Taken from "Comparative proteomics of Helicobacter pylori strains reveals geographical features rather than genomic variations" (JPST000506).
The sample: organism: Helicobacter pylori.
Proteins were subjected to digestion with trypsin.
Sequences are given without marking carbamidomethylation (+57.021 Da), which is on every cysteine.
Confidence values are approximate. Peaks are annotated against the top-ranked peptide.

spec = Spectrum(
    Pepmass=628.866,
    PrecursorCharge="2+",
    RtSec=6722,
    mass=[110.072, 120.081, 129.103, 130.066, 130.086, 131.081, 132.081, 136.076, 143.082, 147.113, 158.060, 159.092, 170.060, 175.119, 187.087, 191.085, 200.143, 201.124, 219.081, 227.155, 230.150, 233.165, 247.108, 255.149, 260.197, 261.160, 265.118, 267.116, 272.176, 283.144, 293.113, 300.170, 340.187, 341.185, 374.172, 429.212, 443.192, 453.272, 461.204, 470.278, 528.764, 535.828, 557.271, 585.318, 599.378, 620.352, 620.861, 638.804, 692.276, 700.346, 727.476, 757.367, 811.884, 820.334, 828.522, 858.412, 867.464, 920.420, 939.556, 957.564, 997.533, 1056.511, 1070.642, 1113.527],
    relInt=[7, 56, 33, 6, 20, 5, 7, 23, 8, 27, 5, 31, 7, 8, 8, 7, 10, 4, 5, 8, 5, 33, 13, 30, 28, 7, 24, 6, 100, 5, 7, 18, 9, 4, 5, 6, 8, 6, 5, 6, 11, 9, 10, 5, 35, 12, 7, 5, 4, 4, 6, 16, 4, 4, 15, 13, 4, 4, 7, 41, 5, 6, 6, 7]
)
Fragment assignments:
147.113	y1 +K
260.197	y2 +I
599.378	y5 +PLE
727.476	y6 +K
828.522	y7 +T
957.564	y8 +E
1070.642	y9 +I
535.828	y9^2+
300.170	b2 +WI
429.212	b3 +E
997.533	b8
129.103	y1-H2O
130.086	y1-NH3
939.556	y8-H2O
470.278	y8-H2O^2+
272.176	a2
620.352	prec-NH3^2+
230.150	int. TK
340.187	int. PLE
453.272	int. PLEI
159.092	immonium W
Ranked matches:
1. WIETKPLEIK (0.99)
Modified residues: none
Calculated mass: 1255.7176 Da
Bond coverage: 7 of 9
Precursor neutral mass: 1255.717 Da
Order not shown by the fragments: P6-E8